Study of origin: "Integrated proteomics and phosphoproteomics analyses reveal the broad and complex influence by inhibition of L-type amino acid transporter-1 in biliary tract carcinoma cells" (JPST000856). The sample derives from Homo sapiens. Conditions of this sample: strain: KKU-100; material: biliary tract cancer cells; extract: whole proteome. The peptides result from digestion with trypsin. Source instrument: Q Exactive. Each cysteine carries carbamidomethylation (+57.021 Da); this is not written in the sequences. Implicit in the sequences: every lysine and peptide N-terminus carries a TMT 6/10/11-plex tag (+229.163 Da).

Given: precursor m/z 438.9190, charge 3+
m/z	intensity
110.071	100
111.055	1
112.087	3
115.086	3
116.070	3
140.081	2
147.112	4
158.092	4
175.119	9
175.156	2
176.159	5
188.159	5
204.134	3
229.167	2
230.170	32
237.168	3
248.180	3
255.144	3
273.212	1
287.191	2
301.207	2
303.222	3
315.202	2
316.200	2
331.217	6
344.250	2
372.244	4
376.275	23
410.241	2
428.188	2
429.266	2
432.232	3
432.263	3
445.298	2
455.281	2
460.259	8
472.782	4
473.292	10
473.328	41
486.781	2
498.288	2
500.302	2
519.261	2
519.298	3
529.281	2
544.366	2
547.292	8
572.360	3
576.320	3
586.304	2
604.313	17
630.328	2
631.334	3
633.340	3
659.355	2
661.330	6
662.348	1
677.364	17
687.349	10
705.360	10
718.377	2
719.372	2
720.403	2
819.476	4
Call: TESGTHPK
Estimated confidence: 0.99
Calculated monoisotopic mass: 1313.7345 Da; Precursor error: +0.5 ppm; Explained intensity: 68%; Cleavages seen: 7 of 7; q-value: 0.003; Protein's organism: Homo sapiens; Observed mass: 1313.735 Da
Annotation: 376.275 y1 +K; 473.328 y2 +P; 237.168 y2²⁺; 331.217 b1 +T; 460.259 b2 +E; 547.292 b3 +S; 604.313 b4 +G; 705.360 b5 +T; 529.281 b3-H2O; 586.304 b4-H2O; 687.349 b5-H2O; 303.222 a1; 432.263 a2; 519.298 a3; 576.320 a4; 677.364 a5; 110.071 imm H; 230.170 intact tag